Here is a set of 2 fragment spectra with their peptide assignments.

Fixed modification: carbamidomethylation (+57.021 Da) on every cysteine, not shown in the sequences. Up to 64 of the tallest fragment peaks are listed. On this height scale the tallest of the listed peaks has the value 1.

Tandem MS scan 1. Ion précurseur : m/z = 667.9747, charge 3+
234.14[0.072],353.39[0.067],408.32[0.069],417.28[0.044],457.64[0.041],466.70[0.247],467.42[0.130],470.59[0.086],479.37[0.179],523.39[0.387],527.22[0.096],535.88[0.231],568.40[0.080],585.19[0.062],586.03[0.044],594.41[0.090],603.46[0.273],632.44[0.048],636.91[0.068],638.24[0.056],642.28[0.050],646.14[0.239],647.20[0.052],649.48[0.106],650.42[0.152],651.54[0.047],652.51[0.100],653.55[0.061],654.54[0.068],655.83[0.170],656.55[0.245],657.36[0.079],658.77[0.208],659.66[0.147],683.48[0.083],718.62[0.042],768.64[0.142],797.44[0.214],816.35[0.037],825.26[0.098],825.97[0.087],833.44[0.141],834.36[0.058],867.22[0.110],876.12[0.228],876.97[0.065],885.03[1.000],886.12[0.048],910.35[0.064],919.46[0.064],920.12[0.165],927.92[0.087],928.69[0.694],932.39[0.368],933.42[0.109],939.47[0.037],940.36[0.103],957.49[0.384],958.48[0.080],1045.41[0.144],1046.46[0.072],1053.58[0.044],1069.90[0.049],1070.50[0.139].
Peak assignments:
234.14  y4²⁺
353.39  y3
417.28  b7²⁺
466.70  b8²⁺
467.42  y4
479.37  y8²⁺
523.39  b9²⁺
535.88  y9²⁺
568.40  y5
594.41  b10-H2O²⁺
603.46  b10²⁺
683.48  y6
768.64  b13²⁺
797.44  y7
825.26  b14²⁺
833.44  b7
834.36  b7 13C
932.39  b8
933.42  b8 13C
939.47  y8-H2O
957.49  y8
958.48  y8 13C
1045.41  b9
1046.46  b9 13C
1070.50  y9
Putative IDs:
#1 HCPSSTYVICNDTNLSK[+6.0201], very high, 99%
Chemical formula: C76[13C]6H130N24O30S2; Precursor error: -0.2 ppm; Explained intensity: 43%; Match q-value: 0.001; Order taken from the database: H1-Y7, L15-K17

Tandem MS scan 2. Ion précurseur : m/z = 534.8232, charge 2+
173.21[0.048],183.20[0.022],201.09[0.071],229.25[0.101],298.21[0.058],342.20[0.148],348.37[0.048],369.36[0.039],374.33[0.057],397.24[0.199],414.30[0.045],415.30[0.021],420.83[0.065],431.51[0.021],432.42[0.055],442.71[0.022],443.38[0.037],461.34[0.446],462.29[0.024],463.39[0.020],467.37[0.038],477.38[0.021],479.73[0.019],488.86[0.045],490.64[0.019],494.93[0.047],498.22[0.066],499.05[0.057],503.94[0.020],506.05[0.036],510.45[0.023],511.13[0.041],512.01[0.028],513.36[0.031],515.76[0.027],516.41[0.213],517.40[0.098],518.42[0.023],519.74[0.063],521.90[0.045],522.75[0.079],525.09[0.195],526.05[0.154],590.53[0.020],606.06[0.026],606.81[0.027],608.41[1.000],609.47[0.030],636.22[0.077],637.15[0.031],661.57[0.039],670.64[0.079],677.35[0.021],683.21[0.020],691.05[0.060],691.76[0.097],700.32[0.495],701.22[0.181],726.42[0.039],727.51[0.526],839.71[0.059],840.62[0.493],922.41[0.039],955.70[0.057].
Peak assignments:
201.09  a2
229.25  b2
342.20  b3
467.37  y4
727.51  y6
840.62  y7
955.70  y8
Putative IDs:
#1 IDILFSNIK[+6.0201], high, 90%
Chemical formula: C44[13C]6H83N11O14; Precursor error: -0.4 ppm; Explained intensity: 23%; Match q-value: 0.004; Order taken from the database: L4-F5, S6-K9

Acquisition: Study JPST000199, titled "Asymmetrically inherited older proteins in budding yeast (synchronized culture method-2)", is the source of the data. Taxonomy: Saccharomyces cerevisiae. Protein cleavage by trypsin. Mass spectrometer used: LTQ Orbitrap. Fragment tolerance: 0.5 m/z.